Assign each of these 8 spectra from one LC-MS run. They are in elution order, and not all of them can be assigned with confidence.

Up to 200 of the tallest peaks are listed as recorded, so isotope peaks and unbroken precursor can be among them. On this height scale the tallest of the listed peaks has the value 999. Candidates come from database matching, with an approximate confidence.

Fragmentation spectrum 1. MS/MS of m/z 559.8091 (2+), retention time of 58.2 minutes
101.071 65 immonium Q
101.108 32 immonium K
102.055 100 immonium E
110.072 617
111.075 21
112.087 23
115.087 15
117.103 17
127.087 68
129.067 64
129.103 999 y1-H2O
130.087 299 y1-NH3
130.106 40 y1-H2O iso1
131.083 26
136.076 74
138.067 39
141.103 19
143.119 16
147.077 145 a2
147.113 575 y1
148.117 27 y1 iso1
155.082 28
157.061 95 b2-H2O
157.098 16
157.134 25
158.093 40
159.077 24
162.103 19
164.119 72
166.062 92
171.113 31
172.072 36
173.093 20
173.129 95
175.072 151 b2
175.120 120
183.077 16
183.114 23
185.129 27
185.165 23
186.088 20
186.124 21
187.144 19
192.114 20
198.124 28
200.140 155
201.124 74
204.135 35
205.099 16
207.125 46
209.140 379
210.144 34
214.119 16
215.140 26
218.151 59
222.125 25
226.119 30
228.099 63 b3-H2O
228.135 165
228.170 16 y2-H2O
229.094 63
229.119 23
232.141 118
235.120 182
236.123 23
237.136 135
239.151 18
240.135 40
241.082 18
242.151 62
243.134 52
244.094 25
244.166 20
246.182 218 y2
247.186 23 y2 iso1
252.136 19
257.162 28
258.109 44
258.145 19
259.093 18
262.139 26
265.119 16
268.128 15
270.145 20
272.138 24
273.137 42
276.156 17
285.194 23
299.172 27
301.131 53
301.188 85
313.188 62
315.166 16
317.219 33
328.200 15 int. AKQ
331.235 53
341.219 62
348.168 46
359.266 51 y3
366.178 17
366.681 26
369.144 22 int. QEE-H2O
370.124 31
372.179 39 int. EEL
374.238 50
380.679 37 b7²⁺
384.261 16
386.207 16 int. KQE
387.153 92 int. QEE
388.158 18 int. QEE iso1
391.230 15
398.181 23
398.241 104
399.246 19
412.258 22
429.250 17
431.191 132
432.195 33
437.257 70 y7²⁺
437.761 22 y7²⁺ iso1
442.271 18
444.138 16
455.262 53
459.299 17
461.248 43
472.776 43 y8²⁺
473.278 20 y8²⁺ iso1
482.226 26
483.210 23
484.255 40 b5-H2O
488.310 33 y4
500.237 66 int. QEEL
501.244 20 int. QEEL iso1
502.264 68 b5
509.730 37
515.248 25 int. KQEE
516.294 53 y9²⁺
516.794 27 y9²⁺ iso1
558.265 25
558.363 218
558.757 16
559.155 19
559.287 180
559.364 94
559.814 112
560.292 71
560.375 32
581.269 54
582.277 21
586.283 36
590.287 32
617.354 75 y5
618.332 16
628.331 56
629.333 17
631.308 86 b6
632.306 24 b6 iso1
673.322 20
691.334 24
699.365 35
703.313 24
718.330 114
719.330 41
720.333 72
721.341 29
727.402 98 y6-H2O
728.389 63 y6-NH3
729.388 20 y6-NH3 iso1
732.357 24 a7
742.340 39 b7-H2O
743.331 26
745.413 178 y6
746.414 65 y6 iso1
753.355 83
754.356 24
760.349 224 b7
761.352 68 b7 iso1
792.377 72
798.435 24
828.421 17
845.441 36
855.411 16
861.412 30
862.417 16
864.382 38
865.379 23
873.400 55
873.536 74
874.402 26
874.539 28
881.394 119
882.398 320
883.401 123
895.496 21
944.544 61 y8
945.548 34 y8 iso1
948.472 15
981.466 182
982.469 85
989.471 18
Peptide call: SSAKQEELVK
Confidence: 99%
Molecular formula: C47H83N13O18
Calculated monoisotopic mass: 1117.5979 Da
Cleavages seen: 9 of 9
Stretches of unproven order: none

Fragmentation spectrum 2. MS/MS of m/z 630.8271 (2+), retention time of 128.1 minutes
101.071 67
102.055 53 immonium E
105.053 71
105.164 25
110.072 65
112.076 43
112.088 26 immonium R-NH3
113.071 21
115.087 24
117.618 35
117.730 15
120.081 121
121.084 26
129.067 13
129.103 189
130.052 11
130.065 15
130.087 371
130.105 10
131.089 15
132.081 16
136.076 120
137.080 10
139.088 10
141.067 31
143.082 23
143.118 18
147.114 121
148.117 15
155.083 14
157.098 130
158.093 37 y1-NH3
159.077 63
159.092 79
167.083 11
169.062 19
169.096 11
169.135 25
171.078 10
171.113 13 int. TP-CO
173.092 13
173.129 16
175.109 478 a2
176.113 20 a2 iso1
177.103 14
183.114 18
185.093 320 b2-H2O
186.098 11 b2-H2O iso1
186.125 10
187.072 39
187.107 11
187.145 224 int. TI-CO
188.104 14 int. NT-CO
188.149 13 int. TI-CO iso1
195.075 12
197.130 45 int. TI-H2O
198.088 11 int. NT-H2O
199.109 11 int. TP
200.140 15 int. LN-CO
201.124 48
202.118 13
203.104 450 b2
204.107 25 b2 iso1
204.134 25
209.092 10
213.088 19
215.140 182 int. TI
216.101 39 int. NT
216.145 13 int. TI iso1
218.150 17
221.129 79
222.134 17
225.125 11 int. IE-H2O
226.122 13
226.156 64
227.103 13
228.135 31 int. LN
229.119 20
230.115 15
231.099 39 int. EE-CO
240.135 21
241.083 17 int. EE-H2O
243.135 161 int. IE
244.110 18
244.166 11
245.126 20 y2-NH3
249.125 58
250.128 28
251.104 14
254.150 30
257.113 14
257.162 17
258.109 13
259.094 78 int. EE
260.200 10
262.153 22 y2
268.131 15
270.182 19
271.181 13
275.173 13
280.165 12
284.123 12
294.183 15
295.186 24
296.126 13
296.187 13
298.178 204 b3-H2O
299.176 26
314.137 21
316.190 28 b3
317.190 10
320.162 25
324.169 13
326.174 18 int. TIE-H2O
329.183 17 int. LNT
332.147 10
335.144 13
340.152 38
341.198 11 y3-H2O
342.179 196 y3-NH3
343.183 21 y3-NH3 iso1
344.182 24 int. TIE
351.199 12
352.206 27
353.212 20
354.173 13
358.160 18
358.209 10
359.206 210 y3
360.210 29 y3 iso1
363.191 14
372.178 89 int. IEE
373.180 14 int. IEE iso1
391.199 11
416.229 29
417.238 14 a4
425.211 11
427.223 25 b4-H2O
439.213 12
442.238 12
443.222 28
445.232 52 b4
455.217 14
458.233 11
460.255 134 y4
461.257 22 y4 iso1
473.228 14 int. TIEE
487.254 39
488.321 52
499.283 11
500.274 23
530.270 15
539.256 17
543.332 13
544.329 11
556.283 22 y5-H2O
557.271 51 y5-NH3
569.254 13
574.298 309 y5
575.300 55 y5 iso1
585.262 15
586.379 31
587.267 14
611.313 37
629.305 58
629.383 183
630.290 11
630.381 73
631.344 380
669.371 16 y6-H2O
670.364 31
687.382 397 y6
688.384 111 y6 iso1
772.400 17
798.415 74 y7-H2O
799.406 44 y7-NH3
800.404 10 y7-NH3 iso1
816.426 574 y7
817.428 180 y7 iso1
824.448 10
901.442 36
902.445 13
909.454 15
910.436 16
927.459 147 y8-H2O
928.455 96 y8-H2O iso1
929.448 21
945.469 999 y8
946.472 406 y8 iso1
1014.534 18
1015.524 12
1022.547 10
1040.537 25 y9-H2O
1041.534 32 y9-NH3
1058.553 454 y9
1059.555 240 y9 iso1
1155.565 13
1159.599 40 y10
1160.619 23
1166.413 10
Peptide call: TTIEELNTPSR
Confidence: 99%
Molecular formula: C52H89N15O21
Calculated monoisotopic mass: 1259.6357 Da
Cleavages seen: 9 of 10
Stretches of unproven order: S10-R11

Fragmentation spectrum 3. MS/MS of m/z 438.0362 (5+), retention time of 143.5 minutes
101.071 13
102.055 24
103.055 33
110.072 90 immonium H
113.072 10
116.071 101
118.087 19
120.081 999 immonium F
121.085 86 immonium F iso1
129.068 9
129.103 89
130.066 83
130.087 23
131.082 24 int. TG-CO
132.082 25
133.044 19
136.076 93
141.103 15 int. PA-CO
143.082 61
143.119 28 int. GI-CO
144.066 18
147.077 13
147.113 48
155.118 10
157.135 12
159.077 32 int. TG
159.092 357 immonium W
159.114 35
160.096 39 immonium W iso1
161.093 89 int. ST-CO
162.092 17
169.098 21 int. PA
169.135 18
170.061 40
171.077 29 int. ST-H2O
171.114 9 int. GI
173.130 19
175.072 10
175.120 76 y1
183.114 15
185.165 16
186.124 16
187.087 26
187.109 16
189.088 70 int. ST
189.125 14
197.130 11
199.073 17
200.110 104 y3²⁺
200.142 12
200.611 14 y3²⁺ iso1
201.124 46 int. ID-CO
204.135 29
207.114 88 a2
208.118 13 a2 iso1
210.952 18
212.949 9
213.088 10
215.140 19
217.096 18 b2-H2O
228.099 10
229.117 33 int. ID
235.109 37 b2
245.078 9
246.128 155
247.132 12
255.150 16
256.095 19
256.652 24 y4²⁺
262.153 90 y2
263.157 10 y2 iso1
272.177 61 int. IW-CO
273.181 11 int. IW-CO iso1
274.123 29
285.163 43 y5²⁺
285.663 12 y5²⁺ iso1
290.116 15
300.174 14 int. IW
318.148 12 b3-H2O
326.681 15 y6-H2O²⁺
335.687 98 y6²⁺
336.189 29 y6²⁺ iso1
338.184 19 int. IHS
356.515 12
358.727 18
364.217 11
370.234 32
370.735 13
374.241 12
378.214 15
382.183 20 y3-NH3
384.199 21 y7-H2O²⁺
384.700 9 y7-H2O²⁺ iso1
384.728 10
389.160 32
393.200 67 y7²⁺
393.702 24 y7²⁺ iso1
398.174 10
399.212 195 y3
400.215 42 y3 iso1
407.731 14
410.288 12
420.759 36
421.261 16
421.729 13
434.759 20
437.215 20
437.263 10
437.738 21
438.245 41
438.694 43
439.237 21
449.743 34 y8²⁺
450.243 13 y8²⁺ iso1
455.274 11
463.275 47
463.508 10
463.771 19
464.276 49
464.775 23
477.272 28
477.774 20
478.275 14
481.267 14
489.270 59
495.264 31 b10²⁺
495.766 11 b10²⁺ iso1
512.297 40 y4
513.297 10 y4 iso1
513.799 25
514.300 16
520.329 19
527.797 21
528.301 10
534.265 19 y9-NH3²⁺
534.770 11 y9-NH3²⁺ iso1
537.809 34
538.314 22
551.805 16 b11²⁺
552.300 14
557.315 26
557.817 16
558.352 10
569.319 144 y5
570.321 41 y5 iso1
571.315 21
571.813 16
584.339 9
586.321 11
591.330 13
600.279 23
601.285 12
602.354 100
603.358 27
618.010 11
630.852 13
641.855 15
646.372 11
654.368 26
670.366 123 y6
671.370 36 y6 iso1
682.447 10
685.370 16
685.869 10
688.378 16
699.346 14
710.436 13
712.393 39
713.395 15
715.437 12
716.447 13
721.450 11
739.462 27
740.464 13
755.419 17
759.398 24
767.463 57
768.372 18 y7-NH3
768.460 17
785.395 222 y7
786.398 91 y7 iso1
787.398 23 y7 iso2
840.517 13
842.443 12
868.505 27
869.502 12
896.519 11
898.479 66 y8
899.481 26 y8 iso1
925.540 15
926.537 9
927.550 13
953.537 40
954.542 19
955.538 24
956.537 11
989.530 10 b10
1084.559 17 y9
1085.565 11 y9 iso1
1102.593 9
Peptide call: FSTGGSKRPAIWIDTGIHSR
Confidence: 99%
Molecular formula: C97H152N30O28
Calculated monoisotopic mass: 2185.1392 Da
Cleavages seen: 11 of 19
Stretches of unproven order: F1-S2, T3-A10

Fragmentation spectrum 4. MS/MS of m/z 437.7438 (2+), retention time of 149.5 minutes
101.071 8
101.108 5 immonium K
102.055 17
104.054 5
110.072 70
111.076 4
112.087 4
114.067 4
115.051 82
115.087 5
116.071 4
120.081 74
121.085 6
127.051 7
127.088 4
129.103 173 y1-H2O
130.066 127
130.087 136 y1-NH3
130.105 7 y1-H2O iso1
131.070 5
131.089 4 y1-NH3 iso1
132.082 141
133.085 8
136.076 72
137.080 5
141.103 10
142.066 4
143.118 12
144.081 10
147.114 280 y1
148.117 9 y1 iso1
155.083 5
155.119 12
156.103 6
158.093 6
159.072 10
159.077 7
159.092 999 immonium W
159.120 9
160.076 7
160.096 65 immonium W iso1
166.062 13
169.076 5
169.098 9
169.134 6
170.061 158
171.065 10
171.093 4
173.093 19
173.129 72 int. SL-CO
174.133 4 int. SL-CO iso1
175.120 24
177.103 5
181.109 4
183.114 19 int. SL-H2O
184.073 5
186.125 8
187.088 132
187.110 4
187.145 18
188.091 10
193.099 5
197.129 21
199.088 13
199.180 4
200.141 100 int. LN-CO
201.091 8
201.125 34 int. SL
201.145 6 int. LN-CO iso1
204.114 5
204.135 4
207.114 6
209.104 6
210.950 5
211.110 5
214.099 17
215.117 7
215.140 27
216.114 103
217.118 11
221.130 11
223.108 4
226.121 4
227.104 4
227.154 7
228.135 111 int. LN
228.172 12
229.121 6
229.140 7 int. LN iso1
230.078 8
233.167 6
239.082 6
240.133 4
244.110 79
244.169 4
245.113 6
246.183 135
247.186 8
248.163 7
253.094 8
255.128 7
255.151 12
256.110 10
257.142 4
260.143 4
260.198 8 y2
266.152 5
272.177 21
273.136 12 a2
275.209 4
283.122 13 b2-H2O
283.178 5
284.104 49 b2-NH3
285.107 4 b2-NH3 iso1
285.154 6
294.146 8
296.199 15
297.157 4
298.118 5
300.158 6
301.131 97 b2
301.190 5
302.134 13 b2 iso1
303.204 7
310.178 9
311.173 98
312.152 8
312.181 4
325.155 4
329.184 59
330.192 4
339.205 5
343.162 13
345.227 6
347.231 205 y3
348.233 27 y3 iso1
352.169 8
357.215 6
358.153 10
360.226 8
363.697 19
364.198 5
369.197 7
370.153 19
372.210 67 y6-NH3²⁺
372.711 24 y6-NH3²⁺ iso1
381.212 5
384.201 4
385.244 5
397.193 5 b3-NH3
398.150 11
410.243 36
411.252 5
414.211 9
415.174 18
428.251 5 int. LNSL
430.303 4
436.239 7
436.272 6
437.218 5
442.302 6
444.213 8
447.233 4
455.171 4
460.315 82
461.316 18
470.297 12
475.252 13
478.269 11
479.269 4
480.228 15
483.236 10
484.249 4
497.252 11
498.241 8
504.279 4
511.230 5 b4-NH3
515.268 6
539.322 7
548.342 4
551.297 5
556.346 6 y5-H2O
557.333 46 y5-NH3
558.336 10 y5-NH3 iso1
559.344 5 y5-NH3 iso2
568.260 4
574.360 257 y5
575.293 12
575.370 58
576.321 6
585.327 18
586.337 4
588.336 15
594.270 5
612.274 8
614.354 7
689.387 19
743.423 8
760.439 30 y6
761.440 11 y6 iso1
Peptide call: NWLNSLK
Confidence: 40%
Next best: NWNLSLK (prob. 40%)

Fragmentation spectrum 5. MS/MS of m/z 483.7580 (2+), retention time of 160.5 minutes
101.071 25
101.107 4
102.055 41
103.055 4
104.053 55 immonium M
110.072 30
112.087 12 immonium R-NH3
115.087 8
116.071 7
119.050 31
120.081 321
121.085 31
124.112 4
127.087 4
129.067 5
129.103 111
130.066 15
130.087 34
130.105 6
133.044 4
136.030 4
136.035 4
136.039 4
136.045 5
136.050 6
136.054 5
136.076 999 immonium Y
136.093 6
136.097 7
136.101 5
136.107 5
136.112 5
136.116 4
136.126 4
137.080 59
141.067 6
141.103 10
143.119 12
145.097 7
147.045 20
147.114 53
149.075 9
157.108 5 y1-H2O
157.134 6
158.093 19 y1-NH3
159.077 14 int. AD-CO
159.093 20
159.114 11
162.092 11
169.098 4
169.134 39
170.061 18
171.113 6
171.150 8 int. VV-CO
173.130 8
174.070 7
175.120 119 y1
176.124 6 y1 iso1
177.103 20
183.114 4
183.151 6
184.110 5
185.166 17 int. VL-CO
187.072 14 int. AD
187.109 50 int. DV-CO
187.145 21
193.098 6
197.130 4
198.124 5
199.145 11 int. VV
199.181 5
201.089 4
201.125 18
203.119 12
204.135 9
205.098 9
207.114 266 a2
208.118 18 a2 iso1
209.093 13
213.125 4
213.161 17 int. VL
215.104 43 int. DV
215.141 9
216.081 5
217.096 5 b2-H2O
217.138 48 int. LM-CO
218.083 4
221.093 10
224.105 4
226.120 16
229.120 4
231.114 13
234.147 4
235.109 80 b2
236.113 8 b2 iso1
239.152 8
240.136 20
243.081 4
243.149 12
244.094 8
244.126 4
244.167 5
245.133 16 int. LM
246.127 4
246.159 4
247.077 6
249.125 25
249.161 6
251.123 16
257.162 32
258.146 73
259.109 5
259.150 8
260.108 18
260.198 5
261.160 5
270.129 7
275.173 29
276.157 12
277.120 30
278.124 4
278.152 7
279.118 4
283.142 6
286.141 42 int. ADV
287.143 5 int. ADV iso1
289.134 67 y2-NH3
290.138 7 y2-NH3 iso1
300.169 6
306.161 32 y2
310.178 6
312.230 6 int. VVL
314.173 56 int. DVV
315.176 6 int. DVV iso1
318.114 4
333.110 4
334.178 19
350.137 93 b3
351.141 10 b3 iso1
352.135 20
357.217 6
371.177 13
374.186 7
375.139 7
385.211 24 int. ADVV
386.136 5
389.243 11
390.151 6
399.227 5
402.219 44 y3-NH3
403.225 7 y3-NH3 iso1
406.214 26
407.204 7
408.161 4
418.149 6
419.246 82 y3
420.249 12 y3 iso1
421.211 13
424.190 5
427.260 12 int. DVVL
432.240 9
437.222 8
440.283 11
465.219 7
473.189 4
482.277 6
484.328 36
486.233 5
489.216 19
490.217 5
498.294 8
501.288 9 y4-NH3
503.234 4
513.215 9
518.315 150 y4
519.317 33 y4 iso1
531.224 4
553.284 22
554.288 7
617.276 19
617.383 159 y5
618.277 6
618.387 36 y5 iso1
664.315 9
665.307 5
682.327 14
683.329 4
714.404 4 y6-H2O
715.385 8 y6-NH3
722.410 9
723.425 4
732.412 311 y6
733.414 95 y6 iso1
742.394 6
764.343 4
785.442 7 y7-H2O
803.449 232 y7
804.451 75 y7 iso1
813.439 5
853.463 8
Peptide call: YADVVLMR
Confidence: 99%
Molecular formula: C43H71N11O12S
Calculated monoisotopic mass: 965.5004 Da
Cleavages seen: 7 of 7
Stretches of unproven order: none
Further peaks fit a co-eluting peptide: NKMDAGFEFMQK, 3+, precursor 482.56. Ions: 147.114 (y1) | 243.149 (b2) | 275.173 (y2) | 374.186 (b3) | 406.214 (y3) | 489.216 (b4) | 553.284 (y4) | 617.276 (b6) | 682.327 (y5) | 764.343 (b7)

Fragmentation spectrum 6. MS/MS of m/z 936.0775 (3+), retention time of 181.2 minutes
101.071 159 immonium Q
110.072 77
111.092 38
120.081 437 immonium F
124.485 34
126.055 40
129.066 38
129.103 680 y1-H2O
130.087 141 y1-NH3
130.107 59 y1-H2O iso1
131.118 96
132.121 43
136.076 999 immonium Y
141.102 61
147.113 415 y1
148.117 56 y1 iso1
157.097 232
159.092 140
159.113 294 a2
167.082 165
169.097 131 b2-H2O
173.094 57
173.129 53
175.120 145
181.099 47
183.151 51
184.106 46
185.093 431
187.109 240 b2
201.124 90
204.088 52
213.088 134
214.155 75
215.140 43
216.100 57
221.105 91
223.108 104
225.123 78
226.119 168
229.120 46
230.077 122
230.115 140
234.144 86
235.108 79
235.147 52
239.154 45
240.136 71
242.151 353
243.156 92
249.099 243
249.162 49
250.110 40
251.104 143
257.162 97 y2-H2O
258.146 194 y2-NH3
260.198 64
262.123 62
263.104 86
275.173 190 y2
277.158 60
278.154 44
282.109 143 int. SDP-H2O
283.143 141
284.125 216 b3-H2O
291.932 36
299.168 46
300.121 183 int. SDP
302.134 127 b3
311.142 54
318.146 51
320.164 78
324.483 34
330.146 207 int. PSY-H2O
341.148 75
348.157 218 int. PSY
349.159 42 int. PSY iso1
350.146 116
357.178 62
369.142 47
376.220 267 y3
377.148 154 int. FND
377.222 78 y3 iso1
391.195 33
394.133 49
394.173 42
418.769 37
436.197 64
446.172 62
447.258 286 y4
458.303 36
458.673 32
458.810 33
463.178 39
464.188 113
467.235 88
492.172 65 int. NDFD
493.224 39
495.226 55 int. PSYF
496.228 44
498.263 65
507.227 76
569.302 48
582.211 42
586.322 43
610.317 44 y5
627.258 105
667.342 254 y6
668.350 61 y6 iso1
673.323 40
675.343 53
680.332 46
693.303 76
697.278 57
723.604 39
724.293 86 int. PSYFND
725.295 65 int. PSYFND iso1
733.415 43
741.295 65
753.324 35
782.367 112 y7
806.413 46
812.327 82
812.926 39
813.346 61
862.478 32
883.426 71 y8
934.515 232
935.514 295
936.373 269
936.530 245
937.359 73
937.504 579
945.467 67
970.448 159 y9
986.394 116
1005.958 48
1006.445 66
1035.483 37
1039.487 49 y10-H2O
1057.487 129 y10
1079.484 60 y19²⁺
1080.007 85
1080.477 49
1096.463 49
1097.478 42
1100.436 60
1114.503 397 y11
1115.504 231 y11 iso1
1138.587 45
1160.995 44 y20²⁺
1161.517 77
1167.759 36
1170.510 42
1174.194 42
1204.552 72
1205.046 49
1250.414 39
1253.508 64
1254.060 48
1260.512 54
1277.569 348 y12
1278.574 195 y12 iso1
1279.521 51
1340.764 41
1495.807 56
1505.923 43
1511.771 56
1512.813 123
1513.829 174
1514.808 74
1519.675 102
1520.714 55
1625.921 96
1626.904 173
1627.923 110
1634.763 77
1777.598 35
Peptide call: VSDPSYFNDFDNKYGSSTDGYATQK
Confidence: 99%
Molecular formula: C123H172N30O46
Calculated monoisotopic mass: 2805.2042 Da
Cleavages seen: 16 of 24
Stretches of unproven order: V1-S2, P4-S5, F7-K13

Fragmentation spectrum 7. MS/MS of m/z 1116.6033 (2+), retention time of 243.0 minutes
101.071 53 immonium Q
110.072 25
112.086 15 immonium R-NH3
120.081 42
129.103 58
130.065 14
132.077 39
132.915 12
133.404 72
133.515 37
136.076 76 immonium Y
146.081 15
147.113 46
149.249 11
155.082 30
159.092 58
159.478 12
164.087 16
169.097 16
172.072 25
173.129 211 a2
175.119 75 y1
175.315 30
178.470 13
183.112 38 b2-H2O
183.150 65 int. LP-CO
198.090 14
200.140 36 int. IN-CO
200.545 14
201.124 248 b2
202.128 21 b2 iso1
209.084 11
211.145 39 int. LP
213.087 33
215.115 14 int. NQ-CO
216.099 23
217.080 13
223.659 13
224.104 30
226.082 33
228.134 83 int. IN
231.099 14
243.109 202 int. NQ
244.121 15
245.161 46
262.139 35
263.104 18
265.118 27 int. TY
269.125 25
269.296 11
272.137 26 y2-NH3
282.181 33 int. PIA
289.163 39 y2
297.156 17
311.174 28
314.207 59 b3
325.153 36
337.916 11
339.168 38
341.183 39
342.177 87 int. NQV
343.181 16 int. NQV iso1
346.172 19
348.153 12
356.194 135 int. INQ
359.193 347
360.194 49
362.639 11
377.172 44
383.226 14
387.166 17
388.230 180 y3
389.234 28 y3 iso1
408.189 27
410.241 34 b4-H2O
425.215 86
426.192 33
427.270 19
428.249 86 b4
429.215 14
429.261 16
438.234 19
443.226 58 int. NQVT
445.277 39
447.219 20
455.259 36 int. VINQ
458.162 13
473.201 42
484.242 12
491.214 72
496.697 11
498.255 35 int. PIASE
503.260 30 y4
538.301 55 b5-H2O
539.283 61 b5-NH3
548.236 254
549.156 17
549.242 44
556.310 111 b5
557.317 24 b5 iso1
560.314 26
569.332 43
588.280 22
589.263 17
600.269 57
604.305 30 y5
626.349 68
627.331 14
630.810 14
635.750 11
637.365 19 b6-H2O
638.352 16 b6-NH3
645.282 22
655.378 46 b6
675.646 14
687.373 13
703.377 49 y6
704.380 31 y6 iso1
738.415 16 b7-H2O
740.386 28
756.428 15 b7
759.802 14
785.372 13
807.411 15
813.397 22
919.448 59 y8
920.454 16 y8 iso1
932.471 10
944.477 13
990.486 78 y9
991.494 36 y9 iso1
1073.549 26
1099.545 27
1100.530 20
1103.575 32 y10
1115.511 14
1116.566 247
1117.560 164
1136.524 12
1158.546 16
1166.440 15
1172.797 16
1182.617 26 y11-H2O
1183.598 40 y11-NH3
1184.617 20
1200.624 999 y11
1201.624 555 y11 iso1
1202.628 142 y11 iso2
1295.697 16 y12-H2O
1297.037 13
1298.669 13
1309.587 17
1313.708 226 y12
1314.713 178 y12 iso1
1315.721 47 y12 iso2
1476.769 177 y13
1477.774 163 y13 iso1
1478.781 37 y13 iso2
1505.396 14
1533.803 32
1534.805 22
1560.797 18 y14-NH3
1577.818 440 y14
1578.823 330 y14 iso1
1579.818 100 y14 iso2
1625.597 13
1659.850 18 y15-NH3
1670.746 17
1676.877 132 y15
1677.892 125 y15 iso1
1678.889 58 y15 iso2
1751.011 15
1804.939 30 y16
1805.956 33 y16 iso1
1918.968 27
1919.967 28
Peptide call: TVINQVTYLPIASEVTDVNR
Confidence: 99%
Molecular formula: C98H162N26O33
Calculated monoisotopic mass: 2231.1798 Da
Cleavages seen: 17 of 19
Stretches of unproven order: T1-V2, S13-E14

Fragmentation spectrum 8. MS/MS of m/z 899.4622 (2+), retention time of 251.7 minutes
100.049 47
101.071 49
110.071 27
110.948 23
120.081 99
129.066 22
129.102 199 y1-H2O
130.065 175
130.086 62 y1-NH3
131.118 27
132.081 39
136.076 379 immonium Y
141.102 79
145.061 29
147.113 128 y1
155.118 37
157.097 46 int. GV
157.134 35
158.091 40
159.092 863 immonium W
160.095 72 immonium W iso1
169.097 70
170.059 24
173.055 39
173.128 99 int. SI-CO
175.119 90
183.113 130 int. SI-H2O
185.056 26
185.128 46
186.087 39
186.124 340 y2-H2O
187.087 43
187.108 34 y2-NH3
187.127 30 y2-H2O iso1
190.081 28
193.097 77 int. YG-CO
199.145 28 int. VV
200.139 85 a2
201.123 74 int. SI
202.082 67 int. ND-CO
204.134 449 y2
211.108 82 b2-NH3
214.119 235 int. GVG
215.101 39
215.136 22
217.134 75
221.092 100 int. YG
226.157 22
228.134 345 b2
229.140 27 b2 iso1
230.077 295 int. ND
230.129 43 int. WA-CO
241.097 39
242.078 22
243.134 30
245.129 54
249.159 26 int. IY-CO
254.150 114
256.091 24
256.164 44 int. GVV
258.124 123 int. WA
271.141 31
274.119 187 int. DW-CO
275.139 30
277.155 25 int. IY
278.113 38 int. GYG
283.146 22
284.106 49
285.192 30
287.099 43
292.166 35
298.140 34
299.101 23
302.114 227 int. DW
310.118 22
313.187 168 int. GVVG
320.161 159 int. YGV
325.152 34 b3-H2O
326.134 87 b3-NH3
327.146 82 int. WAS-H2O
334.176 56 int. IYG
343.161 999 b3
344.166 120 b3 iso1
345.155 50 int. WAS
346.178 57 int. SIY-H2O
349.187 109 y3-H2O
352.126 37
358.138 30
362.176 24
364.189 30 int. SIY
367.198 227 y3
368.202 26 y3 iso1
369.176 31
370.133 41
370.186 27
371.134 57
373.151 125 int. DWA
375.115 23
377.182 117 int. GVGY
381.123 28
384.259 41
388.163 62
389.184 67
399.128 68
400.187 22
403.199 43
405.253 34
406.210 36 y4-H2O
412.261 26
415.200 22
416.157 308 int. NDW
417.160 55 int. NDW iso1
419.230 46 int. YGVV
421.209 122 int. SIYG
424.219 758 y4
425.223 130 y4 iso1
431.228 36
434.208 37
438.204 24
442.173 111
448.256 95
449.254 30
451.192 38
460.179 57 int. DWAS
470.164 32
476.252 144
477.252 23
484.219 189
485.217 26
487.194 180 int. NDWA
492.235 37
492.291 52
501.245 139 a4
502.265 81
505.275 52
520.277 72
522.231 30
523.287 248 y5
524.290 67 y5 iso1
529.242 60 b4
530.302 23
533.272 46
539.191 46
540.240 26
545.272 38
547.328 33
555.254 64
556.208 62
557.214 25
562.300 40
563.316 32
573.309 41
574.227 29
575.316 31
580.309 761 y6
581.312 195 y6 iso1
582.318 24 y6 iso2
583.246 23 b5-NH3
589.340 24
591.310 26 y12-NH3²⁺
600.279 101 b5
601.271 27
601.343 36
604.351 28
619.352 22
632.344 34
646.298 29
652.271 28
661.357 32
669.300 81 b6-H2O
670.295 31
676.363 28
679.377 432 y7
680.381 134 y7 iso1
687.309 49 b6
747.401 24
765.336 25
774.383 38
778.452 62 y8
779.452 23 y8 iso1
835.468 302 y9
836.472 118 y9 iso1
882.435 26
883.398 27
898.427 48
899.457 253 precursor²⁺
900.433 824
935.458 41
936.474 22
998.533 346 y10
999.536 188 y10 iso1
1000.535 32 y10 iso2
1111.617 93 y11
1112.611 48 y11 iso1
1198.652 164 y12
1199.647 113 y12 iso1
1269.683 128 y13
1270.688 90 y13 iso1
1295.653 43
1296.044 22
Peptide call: INDWASIYGVVGVGYGK
Confidence: 99%
Molecular formula: C84H124N20O24
Calculated monoisotopic mass: 1796.9097 Da
Cleavages seen: 15 of 16
Stretches of unproven order: I1-N2

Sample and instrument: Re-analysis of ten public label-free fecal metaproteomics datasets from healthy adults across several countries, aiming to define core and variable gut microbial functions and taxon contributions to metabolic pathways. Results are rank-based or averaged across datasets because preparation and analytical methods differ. The sample: organism: human gut metagenome; material: feces; clinical group: healthy. Digestion was done with trypsin. Setup: orbitrap, HCD.